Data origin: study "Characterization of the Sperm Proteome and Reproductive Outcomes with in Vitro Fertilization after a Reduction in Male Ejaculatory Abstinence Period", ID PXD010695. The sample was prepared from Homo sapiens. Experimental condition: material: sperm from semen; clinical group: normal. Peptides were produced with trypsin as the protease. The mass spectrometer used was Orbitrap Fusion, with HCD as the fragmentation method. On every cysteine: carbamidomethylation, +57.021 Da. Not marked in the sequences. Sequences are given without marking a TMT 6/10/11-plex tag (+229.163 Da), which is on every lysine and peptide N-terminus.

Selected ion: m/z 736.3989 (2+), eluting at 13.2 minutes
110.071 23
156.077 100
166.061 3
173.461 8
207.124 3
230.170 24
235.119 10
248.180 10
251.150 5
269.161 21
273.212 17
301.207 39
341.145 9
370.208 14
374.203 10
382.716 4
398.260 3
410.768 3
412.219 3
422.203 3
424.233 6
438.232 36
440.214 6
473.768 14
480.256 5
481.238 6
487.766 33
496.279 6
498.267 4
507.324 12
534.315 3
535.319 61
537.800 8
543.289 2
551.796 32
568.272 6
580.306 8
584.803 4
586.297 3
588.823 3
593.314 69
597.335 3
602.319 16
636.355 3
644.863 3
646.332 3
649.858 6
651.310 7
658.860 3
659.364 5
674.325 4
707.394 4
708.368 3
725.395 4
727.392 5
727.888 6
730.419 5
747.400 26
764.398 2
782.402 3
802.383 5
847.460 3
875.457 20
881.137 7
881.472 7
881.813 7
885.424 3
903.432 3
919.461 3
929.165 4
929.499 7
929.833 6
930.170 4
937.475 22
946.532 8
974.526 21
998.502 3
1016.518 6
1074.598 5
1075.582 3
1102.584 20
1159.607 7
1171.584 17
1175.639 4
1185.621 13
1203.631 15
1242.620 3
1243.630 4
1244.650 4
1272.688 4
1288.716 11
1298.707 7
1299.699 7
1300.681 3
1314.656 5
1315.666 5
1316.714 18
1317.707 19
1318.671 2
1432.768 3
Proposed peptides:
1) APHPDQVQTLH - confident
Modified residues: only the fixed ones | Chemical formula: C62[13C]4H103N18[15N]O19 | Monoisotopic mass: 1470.7782 Da | Explained intensity: 79% | Cleavages seen: 9 of 10 | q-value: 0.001 | Measured neutral mass: 1470.783 Da
Ions assigned:
156.077 y1
593.314 b9-H2O++
535.319 b3
301.207 b1
438.232 b6++
487.766 b7++
551.796 b8++
747.400 b5
230.170 cleaved tag
110.071 imm(H)
937.475 y8
974.526 b7
269.161 y2
1102.584 b8
875.457 b6
1317.707 b10 isotope
1316.714 b10
273.212 a1
1171.584 y10
602.319 b9++
1203.631 b9
370.208 y3
1185.621 b9-H2O
507.324 a3
1288.716 a10
374.203 b5++
235.119 internal-PH
341.145 internal-PDQ
946.532 a7
580.306 y5-NH3
1299.699 b10-NH3
1298.707 b10-H2O
440.214 internal-PDQV
481.238 y4-NH3
727.888 parent-NH3++
649.858 b10-H2O++
568.272 internal-PDQVQ
480.256 y4-H2O
727.392 parent-H2O++
251.150 y2-H2O
498.267 y4
725.395 y6
1175.639 a9
674.325 internal-PHPDQV
708.368 y6-NH3
398.260 b2
847.460 a6
207.124 internal-PH-CO
586.297 y10++
919.461 y8-H2O
658.860 b10++
597.335 y5